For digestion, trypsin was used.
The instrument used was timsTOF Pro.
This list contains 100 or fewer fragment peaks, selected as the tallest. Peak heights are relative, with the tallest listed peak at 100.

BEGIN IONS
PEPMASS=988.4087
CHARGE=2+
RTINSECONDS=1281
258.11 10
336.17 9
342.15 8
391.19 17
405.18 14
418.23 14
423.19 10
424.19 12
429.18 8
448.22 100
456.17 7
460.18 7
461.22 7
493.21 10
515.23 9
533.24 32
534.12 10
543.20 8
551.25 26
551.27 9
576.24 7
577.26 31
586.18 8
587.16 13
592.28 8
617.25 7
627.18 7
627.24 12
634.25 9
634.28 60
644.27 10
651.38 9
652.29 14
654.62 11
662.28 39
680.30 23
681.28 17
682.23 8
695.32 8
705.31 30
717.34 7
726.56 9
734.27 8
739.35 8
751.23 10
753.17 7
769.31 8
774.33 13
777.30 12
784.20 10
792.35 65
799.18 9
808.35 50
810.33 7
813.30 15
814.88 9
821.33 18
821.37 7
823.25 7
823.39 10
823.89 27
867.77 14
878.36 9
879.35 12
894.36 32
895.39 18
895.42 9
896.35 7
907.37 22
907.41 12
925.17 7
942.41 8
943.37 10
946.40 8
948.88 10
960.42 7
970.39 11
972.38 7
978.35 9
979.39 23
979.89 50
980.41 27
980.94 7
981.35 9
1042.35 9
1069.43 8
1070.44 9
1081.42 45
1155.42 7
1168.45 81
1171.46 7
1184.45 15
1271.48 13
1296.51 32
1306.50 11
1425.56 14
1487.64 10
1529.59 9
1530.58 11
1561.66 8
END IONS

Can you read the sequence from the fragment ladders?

Precursor m/z = 988.4087, charge = 2+, neutral mass = 1974.803 Da.

Take water plus a proton (19.018) as the start and read the y series from the C-terminus:
y? 391.19: +372.17 = possibly W + W
y? 448.22: +57.03 = G
y? 577.26: +129.04 = E
y? 634.28: +57.02 = G
y? 705.31: +71.03 = A
y? 792.35: +87.04 = S
y? 907.37: +115.02 = D
y? 1081.42: +174.05 = C(+71.04)
y? 1168.45: +87.03 = S
y? 1296.51: +128.06 = Q
y? 1425.56: +129.05 = E
From the end of the y ladder to the whole peptide (MH+): 550.25 = residues left unassigned

b series (read from the N-terminus; start 1.007, a proton):
b? 423.19: +422.18 = residues left unassigned
b? 551.25: +128.06 = Q
b? 680.30: +129.05 = E
b? 808.35: +128.05 = Q
b? 895.39: +87.04 = S
b? 1069.43: +174.04 = C(+71.04)
b? 1184.45: +115.02 = D
b? 1271.48: +87.03 = S

From these steps alone: <422.18>QEQSC(pam)DSAGEG<372.17>.

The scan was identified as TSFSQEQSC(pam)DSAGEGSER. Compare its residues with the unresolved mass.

422.18 = TSFS (calculated 422.180)
372.17 = SER (calculated 372.176)
Calculated mass 1974.786 Da; observed 1974.803 Da.

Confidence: firm
Labelled peaks:
391.19	y3
448.22	y4
577.26	y5
634.28	y6
705.31	y7
792.35	y8
907.37	y9
1081.42	y10
1168.45	y11
1296.51	y12
1425.56	y13
777.30	y14++
894.36	y16++
423.19	b4
551.25	b5
680.30	b6
808.35	b7
895.39	b8
1069.43	b9
1184.45	b10
1271.48	b11
617.25	y6-NH3
774.33	y8-H2O
405.18	b4-H2O
533.24	b5-H2O
662.28	b6-H2O
878.36	b8-NH3
652.29	a6
979.39	precursor-H2O++
979.89	precursor-NH3++
258.11	int. QE
1070.44	b9 isotope